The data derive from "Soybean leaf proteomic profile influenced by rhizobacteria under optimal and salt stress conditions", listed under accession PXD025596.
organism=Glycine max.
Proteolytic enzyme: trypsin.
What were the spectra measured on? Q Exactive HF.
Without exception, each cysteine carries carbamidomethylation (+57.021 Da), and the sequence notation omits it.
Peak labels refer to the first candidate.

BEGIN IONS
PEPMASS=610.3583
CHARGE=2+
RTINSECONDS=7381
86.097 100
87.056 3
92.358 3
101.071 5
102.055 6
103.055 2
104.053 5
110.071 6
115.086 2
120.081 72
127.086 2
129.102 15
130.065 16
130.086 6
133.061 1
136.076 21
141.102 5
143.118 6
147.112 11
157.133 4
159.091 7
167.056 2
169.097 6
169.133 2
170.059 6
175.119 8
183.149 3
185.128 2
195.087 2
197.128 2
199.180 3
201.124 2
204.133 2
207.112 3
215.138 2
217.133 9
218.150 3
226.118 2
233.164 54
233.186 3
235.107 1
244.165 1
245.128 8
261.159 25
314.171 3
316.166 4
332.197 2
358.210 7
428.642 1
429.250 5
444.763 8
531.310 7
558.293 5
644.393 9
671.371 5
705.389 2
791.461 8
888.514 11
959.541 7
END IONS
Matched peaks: 147.112 [y1], 218.150 [y2], 531.310 [y5], 644.393 [y6], 791.461 [y7], 888.514 [y8], 444.763 [y8^2], 959.541 [y9], 261.159 [b2], 332.197 [b3], 429.250 [b4], 129.102 [y1-18], 130.086 [y1-17], 201.124 [y2-17], 233.164 [a2], 141.102 [internal AP-28], 157.133 [internal IA-28], 169.097 [internal AP], 185.128 [internal IA], 217.133 [internal PF-28], 245.128 [internal PF], 314.171 [internal LAE], 316.166 [internal APF], 358.210 [internal PFL], 558.293 [internal PFLAE], 671.371 [internal PFLAEL], 86.097 [imm L/I], 102.055 [imm E], 120.081 [imm F]
Peptide matches: {"FIAPFLAELAK": "high", "FIAPILAEFAK": "very low"}
More than one peptide fits the precursor and some of the fragments.
Elemental formula: C61H94N12O14
Monoisotopic mass: 1218.7012 Da
Mass error: +0.7 ppm
Explained intensity: 77%
Measured neutral mass: 1218.702 Da